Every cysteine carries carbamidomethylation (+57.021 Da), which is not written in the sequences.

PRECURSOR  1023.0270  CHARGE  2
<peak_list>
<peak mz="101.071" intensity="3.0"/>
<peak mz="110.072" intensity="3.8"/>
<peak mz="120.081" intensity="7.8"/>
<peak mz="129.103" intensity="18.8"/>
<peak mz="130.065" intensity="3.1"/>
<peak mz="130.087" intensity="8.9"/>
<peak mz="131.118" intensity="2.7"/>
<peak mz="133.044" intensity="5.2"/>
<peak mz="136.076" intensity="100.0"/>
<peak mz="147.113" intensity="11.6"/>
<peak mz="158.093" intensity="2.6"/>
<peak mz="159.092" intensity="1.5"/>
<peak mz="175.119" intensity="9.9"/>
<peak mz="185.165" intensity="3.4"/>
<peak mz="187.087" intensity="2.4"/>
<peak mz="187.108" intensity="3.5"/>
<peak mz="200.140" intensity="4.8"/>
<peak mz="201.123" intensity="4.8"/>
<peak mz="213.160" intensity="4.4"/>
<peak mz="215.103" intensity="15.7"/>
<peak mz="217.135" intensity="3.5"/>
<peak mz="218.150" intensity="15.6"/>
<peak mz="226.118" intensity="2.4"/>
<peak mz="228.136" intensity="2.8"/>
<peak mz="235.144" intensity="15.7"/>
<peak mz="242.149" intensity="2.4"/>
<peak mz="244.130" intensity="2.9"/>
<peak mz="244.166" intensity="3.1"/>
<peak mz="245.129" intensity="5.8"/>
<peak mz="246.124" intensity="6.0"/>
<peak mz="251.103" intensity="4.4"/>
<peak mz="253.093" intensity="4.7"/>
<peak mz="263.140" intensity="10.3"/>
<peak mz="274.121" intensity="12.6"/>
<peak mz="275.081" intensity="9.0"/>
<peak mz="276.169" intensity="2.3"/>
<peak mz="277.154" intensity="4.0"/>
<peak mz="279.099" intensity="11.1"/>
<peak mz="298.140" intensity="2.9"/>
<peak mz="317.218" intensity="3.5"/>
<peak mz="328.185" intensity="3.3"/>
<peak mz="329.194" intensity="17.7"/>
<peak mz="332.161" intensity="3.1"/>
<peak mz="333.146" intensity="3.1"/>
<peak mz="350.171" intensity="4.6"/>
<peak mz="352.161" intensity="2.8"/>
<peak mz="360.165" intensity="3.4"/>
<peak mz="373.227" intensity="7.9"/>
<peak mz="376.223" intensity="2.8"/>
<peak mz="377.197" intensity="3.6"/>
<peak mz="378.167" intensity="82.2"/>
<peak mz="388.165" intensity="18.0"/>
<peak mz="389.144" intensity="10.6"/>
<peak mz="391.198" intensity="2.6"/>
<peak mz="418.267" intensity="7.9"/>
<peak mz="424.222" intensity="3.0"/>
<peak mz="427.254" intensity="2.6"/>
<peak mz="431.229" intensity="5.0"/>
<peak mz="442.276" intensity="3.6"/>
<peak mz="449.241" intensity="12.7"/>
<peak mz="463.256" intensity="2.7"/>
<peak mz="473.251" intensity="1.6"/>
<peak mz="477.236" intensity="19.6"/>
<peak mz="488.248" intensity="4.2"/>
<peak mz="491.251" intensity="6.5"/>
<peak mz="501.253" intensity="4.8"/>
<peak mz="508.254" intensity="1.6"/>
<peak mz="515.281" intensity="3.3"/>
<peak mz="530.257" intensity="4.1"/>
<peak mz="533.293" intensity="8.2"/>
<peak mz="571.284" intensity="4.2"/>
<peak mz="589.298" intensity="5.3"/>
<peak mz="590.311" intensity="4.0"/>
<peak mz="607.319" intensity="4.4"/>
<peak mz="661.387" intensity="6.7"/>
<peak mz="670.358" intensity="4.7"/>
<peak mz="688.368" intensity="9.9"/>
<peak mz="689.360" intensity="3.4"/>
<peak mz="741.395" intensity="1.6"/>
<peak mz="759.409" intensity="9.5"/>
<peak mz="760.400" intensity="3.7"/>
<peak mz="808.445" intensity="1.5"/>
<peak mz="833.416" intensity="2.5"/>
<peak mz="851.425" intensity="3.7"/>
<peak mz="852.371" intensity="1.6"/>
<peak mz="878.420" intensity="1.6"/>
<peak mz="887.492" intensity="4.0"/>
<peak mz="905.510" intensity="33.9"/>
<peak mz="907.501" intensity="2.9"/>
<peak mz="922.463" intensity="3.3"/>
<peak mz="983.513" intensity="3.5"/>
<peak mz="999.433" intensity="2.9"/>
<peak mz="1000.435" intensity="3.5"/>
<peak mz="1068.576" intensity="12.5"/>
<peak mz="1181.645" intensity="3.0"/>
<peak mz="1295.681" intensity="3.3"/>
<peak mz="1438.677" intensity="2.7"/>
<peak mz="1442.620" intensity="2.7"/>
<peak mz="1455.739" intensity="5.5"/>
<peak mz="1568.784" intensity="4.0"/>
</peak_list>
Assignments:
Y immonium: 136.08
b3: 378.17
y8: 905.51
b4: 477.24
y1-H2O: 129.10
int. ICN: 388.17
b2: 215.10
int. YV-CO: 235.14
y2: 218.15
a4: 449.24
int. IC: 274.12
y9: 1068.58
y1: 147.11
int. DY: 279.10
int. YV: 263.14
int. PFKDTV: 688.37
int. CN: 275.08
y1-NH3: 130.09
y5: 533.29
y4: 418.27
F immonium: 120.08
y6: 661.39
int. DYVI: 491.25
int. PF: 245.13
y12: 1455.74
int. PFKDT: 589.30
C(cam) immonium: 133.04
y2-H2O: 200.14
int. ICNL: 501.25
y2-NH3: 201.12
a3: 350.17
int. DY-CO: 251.10
int. VI: 213.16
int. NLYP: 488.25
b5: 590.31
y8-H2O: 887.49
int. LY: 277.15
int. PF-CO: 217.14
y3: 317.22
a2: 187.11
int. VI-CO: 185.17
y11: 1295.68
y5-H2O: 515.28
y10: 1181.65
int. KD: 244.13
int. YVI: 376.22
int. NL: 228.14
int. NLY: 391.20
int. FK: 276.17
y7: 808.45
Peptide call: VDYVICNLYPFKDTVAK
Confidence: confident
Monoisotopic mass: 2044.0339 Da
Error: +2.7 ppm
Organism: Neurospora crassa
Precursor neutral mass: 2044.039 Da
Order taken from the database: V1-D2

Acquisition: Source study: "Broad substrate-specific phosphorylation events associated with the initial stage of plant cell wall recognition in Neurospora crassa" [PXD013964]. Species sampled: Neurospora crassa. Experimental condition: strain: FGSC 2489; genotype: wild type; medium: Vogel's salts, pre-grown on 2% sucrose; treatment: cellobiose; dose: 0.5%; time: 2 minute. Proteolysis: trypsin. Source instrument: Q Exactive.